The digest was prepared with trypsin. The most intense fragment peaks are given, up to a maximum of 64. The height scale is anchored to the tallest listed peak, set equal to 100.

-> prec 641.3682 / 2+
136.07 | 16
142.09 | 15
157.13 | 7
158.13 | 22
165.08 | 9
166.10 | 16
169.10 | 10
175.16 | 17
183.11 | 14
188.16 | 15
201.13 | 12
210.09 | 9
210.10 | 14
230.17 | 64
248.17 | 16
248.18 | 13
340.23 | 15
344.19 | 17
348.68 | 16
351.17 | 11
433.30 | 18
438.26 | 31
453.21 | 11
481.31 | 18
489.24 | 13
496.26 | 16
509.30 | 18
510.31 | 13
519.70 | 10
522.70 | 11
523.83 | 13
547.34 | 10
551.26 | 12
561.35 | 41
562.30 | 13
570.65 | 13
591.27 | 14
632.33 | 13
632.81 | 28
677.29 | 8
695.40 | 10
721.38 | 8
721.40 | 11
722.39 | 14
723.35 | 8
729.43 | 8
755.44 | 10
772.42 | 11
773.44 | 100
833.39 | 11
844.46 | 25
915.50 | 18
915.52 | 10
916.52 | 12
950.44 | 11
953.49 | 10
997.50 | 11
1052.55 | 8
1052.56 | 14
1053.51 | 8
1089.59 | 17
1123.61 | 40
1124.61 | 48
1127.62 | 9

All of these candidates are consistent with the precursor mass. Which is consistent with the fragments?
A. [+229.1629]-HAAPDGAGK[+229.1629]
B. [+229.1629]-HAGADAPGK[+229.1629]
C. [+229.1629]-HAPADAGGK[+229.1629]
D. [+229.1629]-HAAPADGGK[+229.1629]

Best fit: A

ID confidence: near certain, 98%
Labelled peaks:
tag ion: 230.17
y2: 433.30
b2: 438.26
a3: 481.31
b3: 509.30
y4: 561.35
b5: 721.38
y6-H2O: 755.44
y6: 773.44
y7: 844.46
y8: 915.50